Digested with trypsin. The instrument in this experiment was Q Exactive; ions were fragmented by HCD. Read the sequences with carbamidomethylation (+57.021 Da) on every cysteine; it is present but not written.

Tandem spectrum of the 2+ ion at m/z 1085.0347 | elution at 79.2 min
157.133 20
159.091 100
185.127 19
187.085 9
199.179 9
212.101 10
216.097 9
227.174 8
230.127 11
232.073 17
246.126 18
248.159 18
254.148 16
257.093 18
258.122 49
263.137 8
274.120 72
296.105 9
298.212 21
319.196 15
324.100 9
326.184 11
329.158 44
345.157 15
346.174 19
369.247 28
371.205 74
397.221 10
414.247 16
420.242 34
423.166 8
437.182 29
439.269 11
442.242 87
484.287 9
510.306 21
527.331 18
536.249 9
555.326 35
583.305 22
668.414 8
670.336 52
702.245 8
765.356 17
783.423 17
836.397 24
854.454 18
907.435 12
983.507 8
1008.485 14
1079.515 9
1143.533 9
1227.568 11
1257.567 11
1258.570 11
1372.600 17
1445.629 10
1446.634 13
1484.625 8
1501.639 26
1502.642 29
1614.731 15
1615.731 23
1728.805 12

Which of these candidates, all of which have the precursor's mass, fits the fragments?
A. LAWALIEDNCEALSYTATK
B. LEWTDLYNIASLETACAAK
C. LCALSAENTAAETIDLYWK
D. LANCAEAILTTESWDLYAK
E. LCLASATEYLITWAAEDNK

Option A: LAWALIEDNCEALSYTATK.

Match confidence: almost certain
Fragment ions: 248.159 (y2) | 319.196 (y3) | 420.242 (y4) | 583.305 (y5) | 670.336 (y6) | 783.423 (y7) | 854.454 (y8) | 983.507 (y9) | 1143.533 (y10) | 1257.567 (y11) | 1372.600 (y12) | 1501.639 (y13) | 1614.731 (y14) | 185.127 (b2) | 371.205 (b3) | 442.242 (b4) | 555.326 (b5) | 668.414 (b6) | 1484.625 (y13-NH3) | 157.133 (a2) | 414.247 (a4) | 527.331 (a5) | 199.179 (int. LI-CO) | 227.174 (int. LI) | 230.127 (int. AW-CO) | 258.122 (int. AW) | 298.212 (int. ALI) | 329.158 (int. AWA) | 484.287 (int. WALI) | 159.091 (W immonium) | 1258.570 (y11 13C) | 1502.642 (y13 13C) | 1615.731 (y14 13C)